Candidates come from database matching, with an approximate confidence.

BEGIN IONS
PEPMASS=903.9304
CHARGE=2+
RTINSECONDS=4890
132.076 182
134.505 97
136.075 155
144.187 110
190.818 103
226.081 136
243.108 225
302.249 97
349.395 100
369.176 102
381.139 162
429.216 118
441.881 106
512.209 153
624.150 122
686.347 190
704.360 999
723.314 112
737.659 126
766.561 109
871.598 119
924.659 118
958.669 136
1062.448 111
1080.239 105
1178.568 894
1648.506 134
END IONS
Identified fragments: 704.36: y6, 1178.57: y10, 243.11: b2, 686.35: y6-H2O, 512.21: b5-H2O, 226.08: b2-NH3
ID: NQGETVPFTEPPESFK
Certainty: weak

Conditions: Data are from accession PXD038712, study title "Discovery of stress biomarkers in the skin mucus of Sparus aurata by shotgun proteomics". Sample source (organism): Sparus aurata. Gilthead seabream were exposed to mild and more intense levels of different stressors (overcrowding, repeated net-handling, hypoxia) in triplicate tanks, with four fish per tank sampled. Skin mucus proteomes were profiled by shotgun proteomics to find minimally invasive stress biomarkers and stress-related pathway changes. The digestion used trypsin. Instrument used: Q Exactive.